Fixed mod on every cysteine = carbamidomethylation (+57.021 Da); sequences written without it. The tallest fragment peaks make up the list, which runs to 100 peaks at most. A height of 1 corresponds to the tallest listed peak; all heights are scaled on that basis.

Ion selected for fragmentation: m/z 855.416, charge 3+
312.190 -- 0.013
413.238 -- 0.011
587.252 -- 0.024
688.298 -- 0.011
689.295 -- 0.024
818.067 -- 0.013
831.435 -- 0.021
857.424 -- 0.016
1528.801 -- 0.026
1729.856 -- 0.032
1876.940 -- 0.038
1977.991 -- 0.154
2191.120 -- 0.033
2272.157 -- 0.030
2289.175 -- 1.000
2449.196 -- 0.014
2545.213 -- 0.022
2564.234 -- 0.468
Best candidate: DCPK[hydroxyisobutyryl]TFSDIQDVQILCHFVR, 40%
Assignments: 312.190 PK[hydroxyisobutyryl] internal, 413.238 PK[hydroxyisobutyryl]T internal, 587.252 b(4), 688.298 b(5), 831.435 y(6), 1729.856 y(14), 1876.940 y(15), 1977.991 y(16), 2272.157 y(18)-NH3, 2289.175 y(18), 2449.196 y(19), 2564.234 prec

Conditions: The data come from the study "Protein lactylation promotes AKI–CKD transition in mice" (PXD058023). Source species: Mus musculus. Recorded for this sample: material: kidney. Protease used: trypsin. These spectra were measured on timsTOF Pro. Charge deconvolution was applied to those fragments whose charge was readable.